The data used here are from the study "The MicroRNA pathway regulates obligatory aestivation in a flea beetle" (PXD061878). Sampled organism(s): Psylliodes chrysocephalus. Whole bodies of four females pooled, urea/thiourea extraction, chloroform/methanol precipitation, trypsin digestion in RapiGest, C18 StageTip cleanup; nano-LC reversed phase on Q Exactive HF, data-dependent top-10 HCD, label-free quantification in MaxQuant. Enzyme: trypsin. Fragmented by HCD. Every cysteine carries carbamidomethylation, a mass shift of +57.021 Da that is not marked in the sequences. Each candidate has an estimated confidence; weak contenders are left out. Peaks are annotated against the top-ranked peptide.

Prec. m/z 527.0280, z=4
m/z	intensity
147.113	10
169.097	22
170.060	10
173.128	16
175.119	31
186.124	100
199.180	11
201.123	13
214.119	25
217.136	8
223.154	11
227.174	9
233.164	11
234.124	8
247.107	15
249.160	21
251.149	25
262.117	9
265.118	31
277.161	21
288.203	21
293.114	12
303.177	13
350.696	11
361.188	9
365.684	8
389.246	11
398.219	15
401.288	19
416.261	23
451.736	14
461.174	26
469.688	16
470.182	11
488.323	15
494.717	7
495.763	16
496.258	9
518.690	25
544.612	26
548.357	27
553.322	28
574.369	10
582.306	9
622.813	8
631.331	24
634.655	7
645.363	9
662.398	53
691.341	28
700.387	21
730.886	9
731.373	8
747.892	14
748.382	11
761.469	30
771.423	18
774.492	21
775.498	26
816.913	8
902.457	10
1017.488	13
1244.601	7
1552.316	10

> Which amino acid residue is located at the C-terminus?
Arginine, written R.

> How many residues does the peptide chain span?
Residues: 17.

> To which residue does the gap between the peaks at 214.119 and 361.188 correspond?
It works out to 147.069, which fits phenylalanine (F) (residue mass 147.068).

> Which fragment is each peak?
175.119 [y1], 186.124 [a2], 214.119 [b2], 223.154 [internal-LH-CO], 251.149 [internal-LH], 277.161 [y4^2], 303.177 [y2], 350.696 [y5^2], 361.188 [b3], 398.219 [internal-FLH], 416.261 [y3], 451.736 [y7^2], 544.612 [y13^3], 553.322 [y4], 582.306 [y14^3], 622.813 [y10^2], 631.331 [y15^3], 691.341 [y11^2], 700.387 [y5], 747.892 [y12^2], 771.423 [y6], 902.457 [y7], 1017.488 [y8], 1244.601 [y10]

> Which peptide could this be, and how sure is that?
NVFLHLHNLDMAFHLQR [confident, 99%]

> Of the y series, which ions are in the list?
y1, y2, y3, y4, y5, y6, y7, y8, y10, y11, y12, y13, y14 and y15.

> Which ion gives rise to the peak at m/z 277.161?
Peak m/z 277.161 -> y4^2: the last 4 residues (HLQR), charge 2+.

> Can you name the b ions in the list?
b2 and b3.